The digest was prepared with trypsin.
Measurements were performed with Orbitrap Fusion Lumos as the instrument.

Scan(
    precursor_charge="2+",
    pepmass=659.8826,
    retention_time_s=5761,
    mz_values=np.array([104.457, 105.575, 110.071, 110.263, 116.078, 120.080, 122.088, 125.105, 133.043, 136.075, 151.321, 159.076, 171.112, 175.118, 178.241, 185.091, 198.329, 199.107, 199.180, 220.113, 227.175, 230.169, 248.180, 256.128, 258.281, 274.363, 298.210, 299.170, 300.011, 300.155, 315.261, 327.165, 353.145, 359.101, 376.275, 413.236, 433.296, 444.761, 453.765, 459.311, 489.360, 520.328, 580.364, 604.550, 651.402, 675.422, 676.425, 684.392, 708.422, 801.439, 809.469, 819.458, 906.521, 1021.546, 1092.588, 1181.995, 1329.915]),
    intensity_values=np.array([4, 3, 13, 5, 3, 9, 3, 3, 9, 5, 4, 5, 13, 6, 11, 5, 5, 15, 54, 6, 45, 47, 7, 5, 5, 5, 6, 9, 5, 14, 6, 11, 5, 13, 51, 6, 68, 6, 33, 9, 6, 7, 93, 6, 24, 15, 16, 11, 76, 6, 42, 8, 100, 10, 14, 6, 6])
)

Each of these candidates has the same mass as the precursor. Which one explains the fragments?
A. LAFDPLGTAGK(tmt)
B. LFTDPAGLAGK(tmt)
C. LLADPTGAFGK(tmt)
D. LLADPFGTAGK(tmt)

The answer is C, LLADPTGAFGK(tmt). Ion matches (b and y): 2 for A, 2 for B, 13 for C and 10 for D.

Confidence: very high
Identified fragments:
  376.275 y(1)
  433.296 y(2)
  580.364 y(3)
  651.402 y(4)
  708.422 y(5)
  809.469 y(6)
  906.521 y(7)
  453.765 y(7) 2+
  1021.546 y(8)
  1092.588 y(9)
  227.175 b(2)
  298.210 b(3)
  413.236 b(4)
  444.761 y(7)-H2O 2+
  199.180 a(2)
  159.076 TG internal
  171.112 PT-CO internal
  199.107 PT internal
  256.128 PTG internal
  300.155 LAD internal
  327.165 PTGA internal
  120.080 imm(F)
  230.169 intact tag